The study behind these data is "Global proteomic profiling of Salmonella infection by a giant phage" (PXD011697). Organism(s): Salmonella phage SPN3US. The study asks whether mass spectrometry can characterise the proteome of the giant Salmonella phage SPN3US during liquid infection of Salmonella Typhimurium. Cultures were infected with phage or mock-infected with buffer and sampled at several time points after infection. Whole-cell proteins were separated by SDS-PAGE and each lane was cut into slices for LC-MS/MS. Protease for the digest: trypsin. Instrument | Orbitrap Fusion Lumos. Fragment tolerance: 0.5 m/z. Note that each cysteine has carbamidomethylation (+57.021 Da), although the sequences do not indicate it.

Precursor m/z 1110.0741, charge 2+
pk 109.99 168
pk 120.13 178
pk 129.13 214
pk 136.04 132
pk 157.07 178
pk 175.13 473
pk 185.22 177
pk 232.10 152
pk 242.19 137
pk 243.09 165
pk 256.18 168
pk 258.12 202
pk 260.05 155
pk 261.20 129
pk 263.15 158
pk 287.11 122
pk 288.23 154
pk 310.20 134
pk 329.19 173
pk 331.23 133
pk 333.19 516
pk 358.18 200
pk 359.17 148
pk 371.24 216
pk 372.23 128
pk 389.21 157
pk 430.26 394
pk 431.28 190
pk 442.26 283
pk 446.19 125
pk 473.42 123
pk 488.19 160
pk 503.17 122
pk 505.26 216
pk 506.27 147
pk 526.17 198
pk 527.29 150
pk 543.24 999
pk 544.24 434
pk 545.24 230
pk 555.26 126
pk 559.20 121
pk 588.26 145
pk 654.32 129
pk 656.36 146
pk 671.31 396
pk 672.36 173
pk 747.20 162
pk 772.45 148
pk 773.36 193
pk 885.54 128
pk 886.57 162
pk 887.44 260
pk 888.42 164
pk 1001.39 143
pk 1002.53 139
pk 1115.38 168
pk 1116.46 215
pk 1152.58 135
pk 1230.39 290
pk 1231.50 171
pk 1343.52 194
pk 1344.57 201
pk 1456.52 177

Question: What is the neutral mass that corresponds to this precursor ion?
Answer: 2218.134 Da; that is (m/z − 1.00728) times 2.

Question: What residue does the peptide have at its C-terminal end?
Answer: R = arginine.

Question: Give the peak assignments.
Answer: 175.13 is y1 +R, 288.23 is y2 +L, 430.26 is y4 +AA, 772.45 is y7 +QVD, 885.54 is y8 +I, 185.22 is b2 +AI, 256.18 is b3 +A, 442.26 is b5 +EG, 555.26 is b6 +L, 656.36 is a7, 157.07 is a2 or y1-H2O, 109.99 is H immonium

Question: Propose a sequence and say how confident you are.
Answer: AIAEGLEQGGAAHEIQVDAALR
Certainty: very high

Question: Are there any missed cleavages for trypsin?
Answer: Zero missed sites.

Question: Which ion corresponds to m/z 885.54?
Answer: m/z 885.54 is y8: the last 8 residues (IQVDAALR), charge 1+.

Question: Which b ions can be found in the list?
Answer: b2, b3, b5 and b6.